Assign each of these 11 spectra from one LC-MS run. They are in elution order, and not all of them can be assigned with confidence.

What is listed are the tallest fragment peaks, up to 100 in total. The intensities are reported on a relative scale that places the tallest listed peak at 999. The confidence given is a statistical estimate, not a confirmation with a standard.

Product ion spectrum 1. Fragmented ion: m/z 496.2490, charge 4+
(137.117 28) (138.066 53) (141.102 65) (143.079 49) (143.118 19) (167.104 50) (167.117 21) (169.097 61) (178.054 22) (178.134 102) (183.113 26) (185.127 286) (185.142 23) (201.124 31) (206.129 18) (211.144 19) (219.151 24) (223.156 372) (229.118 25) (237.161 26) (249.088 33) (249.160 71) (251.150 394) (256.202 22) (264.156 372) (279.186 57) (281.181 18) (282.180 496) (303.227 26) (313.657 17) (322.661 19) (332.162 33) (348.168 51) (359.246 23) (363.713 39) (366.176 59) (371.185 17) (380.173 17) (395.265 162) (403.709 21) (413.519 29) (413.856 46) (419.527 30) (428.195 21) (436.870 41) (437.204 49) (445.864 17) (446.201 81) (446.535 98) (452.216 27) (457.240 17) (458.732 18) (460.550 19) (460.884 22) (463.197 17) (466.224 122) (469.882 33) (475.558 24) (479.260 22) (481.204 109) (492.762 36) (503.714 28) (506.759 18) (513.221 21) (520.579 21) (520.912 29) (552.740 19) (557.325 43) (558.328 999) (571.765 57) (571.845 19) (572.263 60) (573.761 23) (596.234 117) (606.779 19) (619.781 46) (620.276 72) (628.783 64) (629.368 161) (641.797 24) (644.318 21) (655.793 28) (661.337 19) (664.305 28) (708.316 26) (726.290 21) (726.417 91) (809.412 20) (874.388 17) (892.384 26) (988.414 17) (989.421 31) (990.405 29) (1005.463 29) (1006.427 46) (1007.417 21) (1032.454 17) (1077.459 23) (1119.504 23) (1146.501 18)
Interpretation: HLDDDEDR(+10)K(+8)NPAYIPR(+10)
Estimated confidence: confident
Calculated mass: 1980.9648 Da
Matched intensity: 63%
Order not shown by the fragments: H1-L2, E6-D7
Ion assignments: 141.102 [int. PA-CO]; 167.117 [y1-H2O]; 169.097 [int. PA]; 185.127 [y1]; 201.124 [int. LD-CO]; 211.144 [int. IP]; 223.156 [a2]; 229.118 [int. LD]; 251.150 [b2]; 282.180 [y2]; 303.227 [int. R(+10)K(+8)]; 332.162 [int. PAY]; 348.168 [b3-H2O]; 363.713 [y6++]; 366.176 [b3]; 395.265 [y3]; 419.527 [b10+++]; 446.201 [int. NPAY]; 463.197 [b4-H2O]; 475.558 [b12+++]; 481.204 [b4]; 503.714 [b8++]; 558.328 [y4]; 571.765 [b9++]; 571.845 [y9++]; 572.263 [b9++ isotope]; 596.234 [b5]; 619.781 [b10-H2O++]; 620.276 [b10-NH3++]; 628.783 [b10++]; 629.368 [y5]; 726.417 [y6]; 988.414 [b8-H2O]

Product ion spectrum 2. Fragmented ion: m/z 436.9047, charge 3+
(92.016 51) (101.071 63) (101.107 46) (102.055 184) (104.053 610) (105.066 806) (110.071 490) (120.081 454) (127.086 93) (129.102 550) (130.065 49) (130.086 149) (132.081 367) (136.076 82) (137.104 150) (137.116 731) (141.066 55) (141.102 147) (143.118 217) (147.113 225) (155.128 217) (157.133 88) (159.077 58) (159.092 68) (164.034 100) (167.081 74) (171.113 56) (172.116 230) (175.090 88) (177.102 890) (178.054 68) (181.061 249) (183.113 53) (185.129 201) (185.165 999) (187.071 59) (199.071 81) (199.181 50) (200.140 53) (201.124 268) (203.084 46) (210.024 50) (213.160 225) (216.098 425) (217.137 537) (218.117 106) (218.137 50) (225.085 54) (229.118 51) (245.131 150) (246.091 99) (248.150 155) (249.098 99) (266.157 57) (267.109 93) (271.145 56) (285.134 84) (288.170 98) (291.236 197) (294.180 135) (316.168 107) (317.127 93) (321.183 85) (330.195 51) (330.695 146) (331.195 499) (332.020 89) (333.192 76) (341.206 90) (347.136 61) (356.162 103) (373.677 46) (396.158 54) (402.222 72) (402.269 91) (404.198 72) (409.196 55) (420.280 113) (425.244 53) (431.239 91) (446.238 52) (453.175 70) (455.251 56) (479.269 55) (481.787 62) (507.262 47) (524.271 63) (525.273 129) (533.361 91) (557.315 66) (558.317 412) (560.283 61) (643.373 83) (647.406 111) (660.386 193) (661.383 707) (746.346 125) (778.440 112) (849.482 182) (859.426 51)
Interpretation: SQMLAMNIEK(+8)K(+8)
Estimated confidence: probable
Calculated mass: 1307.6912 Da
Matched intensity: 20%
Order not shown by the fragments: S1-Q2
Ion assignments: 101.071 [imm(Q)]; 102.055 [imm(E)]; 104.053 [imm(M)]; 137.116 [y1-H2O]; 155.128 [y1]; 199.071 [b2-NH3]; 216.098 [b2]; 291.236 [y2]; 347.136 [b3]; 402.269 [y3-H2O]; 420.280 [y3]; 425.244 [y7++]; 481.787 [y8++]; 533.361 [y4]; 647.406 [y5]; 778.440 [y6]; 849.482 [y7]

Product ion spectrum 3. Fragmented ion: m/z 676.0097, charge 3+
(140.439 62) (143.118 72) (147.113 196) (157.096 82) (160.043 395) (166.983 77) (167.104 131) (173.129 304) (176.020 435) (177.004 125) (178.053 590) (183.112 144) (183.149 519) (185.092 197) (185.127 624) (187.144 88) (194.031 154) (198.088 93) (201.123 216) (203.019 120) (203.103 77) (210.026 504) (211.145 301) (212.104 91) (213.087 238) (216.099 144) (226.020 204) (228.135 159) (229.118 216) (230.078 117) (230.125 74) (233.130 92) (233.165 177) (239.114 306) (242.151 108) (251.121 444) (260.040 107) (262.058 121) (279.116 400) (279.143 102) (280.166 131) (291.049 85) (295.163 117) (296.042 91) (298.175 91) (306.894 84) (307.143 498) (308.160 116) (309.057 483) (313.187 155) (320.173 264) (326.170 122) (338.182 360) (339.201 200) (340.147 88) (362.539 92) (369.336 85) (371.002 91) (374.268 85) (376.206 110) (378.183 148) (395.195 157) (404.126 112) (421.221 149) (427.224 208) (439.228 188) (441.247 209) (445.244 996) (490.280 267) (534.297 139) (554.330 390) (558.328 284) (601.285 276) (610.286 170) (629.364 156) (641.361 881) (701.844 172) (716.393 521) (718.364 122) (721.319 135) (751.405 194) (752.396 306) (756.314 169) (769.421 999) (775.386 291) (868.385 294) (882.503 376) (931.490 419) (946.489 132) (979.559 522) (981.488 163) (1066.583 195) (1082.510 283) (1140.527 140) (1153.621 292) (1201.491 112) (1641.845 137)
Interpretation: ETIDNNSVSSPLQSLQQR(+10)
Estimated confidence: confident
Calculated mass: 2025.0002 Da
Matched intensity: 29%
Order not shown by the fragments: E1-V8
Ion assignments: 157.096 [y2++]; 185.127 [y1]; 203.103 [a2]; 213.087 [b2-H2O]; 280.166 [int. SPL-H2O]; 298.175 [int. SPL]; 313.187 [y2]; 326.170 [b3-H2O]; 339.201 [int. PLQ]; 376.206 [y6-H2O++]; 441.247 [y3]; 490.280 [y8++]; 554.330 [y4]; 641.361 [y5]; 751.405 [y6-H2O]; 752.396 [y6-NH3]; 756.314 [b7-H2O]; 769.421 [y6]; 882.503 [y7]; 979.559 [y8]; 1066.583 [y9]; 1153.621 [y10]

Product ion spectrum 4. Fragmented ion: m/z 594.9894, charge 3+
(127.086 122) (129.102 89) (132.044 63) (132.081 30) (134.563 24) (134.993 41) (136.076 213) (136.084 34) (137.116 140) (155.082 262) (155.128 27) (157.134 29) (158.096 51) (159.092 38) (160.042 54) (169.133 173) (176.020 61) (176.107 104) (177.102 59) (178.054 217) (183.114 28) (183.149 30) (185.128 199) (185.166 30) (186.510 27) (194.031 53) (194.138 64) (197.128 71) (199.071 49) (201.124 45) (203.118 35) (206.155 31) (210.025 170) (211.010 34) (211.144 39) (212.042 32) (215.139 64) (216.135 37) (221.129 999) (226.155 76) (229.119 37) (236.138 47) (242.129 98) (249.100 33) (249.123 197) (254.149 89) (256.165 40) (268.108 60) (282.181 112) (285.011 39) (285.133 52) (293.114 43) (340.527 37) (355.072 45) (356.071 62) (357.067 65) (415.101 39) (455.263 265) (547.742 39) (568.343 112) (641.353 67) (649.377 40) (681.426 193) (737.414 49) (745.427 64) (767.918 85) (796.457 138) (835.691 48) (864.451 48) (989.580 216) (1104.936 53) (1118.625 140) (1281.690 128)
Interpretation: TFGPVYEGK(+8)DLIAQAR(+10)
Estimated confidence: confident
Calculated mass: 1781.9431 Da
Matched intensity: 58%
Order not shown by the fragments: T1-F2, G3-V5, G8-K9, A13-Q14
Ion assignments: 127.086 [int. GP-CO]; 136.076 [imm(Y)]; 155.082 [int. GP]; 169.133 [int. PV-CO]; 185.128 [y1]; 194.138 [int. GK(+8)]; 197.128 [int. PV]; 201.124 [int. DL-CO]; 221.129 [a2]; 229.119 [int. DL]; 249.123 [b2]; 254.149 [int. GPV]; 256.165 [y2]; 293.114 [int. YE]; 455.263 [y4]; 568.343 [y5]; 641.353 [y11++]; 681.426 [y6]; 767.918 [y14++]; 796.457 [y7]; 989.580 [y9]; 1118.625 [y10]; 1281.690 [y11]

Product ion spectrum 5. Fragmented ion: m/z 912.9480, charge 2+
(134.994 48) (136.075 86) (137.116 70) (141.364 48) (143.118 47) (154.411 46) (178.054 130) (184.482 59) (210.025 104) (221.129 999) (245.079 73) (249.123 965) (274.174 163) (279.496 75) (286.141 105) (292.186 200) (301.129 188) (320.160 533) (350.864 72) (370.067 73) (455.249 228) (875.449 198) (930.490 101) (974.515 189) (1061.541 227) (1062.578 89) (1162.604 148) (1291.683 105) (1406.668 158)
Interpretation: TFAVDETSVSGYIYHK(+8)
Estimated confidence: confident
Calculated mass: 1823.8821 Da
Matched intensity: 81%
Order not shown by the fragments: T1-F2, D5-E6, S10-I13, H15-K16
Ion assignments: 136.075 [imm(Y)]; 137.116 [y1-H2O]; 221.129 [a2]; 249.123 [b2]; 274.174 [y2-H2O]; 286.141 [int. AVD]; 292.186 [y2]; 301.129 [int. YH]; 320.160 [b3]; 455.249 [y3]; 875.449 [y7]; 974.515 [y8]; 1061.541 [y9]; 1162.604 [y10]; 1406.668 [y12]

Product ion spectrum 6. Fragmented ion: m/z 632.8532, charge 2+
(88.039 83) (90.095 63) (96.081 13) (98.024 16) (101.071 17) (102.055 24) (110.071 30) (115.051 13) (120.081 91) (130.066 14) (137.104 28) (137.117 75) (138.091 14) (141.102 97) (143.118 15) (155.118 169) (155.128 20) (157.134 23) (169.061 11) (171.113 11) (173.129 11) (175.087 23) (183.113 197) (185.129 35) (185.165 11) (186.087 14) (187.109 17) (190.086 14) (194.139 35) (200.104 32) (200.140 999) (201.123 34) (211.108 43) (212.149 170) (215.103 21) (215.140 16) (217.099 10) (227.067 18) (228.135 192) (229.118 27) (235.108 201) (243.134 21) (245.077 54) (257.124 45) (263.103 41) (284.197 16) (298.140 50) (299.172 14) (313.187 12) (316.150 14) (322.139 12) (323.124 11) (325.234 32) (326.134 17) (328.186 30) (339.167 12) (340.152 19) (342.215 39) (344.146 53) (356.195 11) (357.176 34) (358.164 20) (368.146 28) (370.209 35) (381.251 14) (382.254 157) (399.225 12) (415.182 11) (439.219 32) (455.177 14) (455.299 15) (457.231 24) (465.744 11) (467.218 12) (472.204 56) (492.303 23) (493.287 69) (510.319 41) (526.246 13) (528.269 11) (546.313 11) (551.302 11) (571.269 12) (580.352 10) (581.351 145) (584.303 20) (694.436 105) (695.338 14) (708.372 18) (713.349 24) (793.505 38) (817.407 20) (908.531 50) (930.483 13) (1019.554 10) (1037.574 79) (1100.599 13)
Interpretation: NIEDVIAQGIGK(+8)
Estimated confidence: confident
Calculated mass: 1263.6914 Da
Matched intensity: 66%
Order not shown by the fragments: N1-I2
Ion assignments: 88.039 [imm(D)]; 101.071 [imm(Q)]; 102.055 [imm(E)]; 137.117 [y1-H2O]; 143.118 [int. GI-CO]; 155.128 [y1]; 157.134 [int. IA-CO]; 171.113 [int. GI]; 185.129 [int. IA]; 186.087 [int. QG]; 187.109 [int. DV-CO]; 194.139 [y2-H2O]; 200.104 [int. AQ]; 200.140 [a2]; 211.108 [b2-NH3]; 212.149 [y2]; 215.103 [int. DV]; 215.140 [int. IE-CO]; 227.067 [int. ED-H2O]; 228.135 [b2]; 243.134 [int. IE]; 245.077 [int. ED]; 257.124 [int. AQG]; 284.197 [int. VIA]; 299.172 [int. QGI]; 313.187 [int. IAQ]; 325.234 [y3]; 326.134 [int. EDV-H2O]; 328.186 [int. DVI]; 339.167 [b3-H2O]; 340.152 [b3-NH3]; 344.146 [int. EDV]; 356.195 [int. QGIG]; 357.176 [b3]; 358.164 [int. IED]; 370.209 [int. IAQG]; 382.254 [y4]; 399.225 [int. DVIA]; 455.177 [b4-NH3]; 457.231 [int. IEDV]; 472.204 [b4]; 493.287 [y5-NH3]; 510.319 [y5]; 571.269 [b5]; 581.351 [y6]; 694.436 [y7]; 793.505 [y8]; 908.531 [y9]; 1019.554 [y10-H2O]; 1037.574 [y10]

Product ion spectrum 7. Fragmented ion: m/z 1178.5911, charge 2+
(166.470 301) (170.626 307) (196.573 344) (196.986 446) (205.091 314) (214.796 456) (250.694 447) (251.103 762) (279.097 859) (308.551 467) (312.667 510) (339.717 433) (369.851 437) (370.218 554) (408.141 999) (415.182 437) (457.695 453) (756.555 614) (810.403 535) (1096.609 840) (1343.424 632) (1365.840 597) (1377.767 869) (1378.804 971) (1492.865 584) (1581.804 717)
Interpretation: DYEIESQNPLASPTNTLLGSAK(+8)
Estimated confidence: possible
Ion assignments: 251.103 [a2]; 279.097 [b2]; 370.218 [y4]; 408.141 [b3]; 1096.609 [y11]

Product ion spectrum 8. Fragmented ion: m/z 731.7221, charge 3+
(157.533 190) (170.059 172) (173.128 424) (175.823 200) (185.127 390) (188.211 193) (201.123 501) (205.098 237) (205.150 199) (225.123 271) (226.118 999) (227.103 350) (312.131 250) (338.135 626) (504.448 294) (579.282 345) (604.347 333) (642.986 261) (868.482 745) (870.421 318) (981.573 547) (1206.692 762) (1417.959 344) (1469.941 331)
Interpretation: EPELQQYVPQLQNNTILR(+10)
Estimated confidence: probable
Calculated mass: 2192.1465 Da
Matched intensity: 51%
Order not shown by the fragments: E1-P2, E3-V8, P9-Q10, Q12-L17
Ion assignments: 185.127 [y1]; 226.118 [int. PQ]; 227.103 [b2]; 338.135 [b3-H2O]; 579.282 [b5-H2O]; 868.482 [y7]; 981.573 [y8]; 1206.692 [y10]

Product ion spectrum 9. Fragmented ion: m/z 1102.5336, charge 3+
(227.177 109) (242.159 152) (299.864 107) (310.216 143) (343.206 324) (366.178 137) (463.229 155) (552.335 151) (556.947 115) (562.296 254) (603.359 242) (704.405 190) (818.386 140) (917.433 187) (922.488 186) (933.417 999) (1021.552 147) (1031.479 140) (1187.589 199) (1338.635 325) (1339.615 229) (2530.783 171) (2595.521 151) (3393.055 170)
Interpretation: K(+8)FGNSEFDPPGPNVATTTVSDDVSMTFITSK(+8)
Estimated confidence: probable
Calculated mass: 3304.5780 Da
Matched intensity: 63%
Order not shown by the fragments: K1-F7, P9-V19, S20-D22, S24-M25, F27-I28, S30-K31
Ion assignments: 242.159 [y2]; 343.206 [y3]; 366.178 [int. PGPN]; 463.229 [int. PPGPN]; 562.296 [int. PPGPNV]; 603.359 [y5]; 704.405 [y6]; 818.386 [b7]; 922.488 [y8]; 933.417 [b8]; 1021.552 [y9]; 1338.635 [y12]

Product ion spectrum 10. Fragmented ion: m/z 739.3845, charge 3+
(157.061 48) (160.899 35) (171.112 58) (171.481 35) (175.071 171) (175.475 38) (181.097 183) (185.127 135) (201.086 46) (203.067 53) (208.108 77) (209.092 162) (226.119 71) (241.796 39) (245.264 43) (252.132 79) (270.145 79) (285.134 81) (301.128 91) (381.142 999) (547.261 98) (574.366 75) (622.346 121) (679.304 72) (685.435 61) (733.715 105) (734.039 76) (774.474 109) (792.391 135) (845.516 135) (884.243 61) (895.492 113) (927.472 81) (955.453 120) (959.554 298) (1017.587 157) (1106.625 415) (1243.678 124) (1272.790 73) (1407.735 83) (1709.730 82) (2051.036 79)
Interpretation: QPDSPTALYHFNASLYLLR(+10)
Estimated confidence: probable
Calculated mass: 2215.1301 Da
Matched intensity: 49%
Order not shown by the fragments: Q1-P2, D3-Y9, S14-L18
Ion assignments: 175.071 [int. DS-CO]; 185.127 [y1]; 203.067 [int. DS]; 208.108 [b2-H2O]; 209.092 [b2-NH3]; 226.119 [b2]; 270.145 [int. PTA]; 285.134 [int. HF]; 301.128 [int. YH]; 622.346 [y10++]; 679.304 [b7-H2O]; 733.715 [prec-NH3+++]; 774.474 [y6]; 792.391 [b8-H2O]; 845.516 [y7]; 955.453 [b9-H2O]; 959.554 [y8]; 1106.625 [y9]; 1243.678 [y10]

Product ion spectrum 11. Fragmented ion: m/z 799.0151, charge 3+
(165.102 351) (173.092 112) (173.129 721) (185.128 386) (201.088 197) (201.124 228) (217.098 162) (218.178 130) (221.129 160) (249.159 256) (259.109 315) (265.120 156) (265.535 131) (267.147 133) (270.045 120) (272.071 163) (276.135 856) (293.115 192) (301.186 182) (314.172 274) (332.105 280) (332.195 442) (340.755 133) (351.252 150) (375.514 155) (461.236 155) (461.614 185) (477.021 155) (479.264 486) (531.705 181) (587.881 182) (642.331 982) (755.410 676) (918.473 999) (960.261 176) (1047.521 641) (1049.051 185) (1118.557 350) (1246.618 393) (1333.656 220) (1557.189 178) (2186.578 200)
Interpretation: FQYEC(cam)GNYSGAAEYLYFFR(+10)
Estimated confidence: confident
Calculated mass: 2394.0291 Da
Matched intensity: 60%
Order not shown by the fragments: F1-Q2, Y3-Y8, G10-A11
Ion assignments: 173.092 [int. AE-CO]; 185.128 [y1]; 201.088 [int. AE]; 259.109 [b2-NH3]; 265.120 [int. YE-CO]; 276.135 [b2]; 293.115 [int. YE]; 332.105 [int. C(cam)GN]; 332.195 [y2]; 479.264 [y3]; 642.331 [y4]; 755.410 [y5]; 918.473 [y6]; 1047.521 [y7]; 1118.557 [y8]; 1246.618 [y10]; 1333.656 [y11]

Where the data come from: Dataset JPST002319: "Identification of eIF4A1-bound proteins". Biological source: Homo sapiens. The sample: strain: HEK293; material: cells; extract: streptavidin pulldown; silac mix: light naive cells vs heavy SBP-tagged eIF4A1-expressing cells. Proteolysis: trypsin. Instrument = Q Exactive.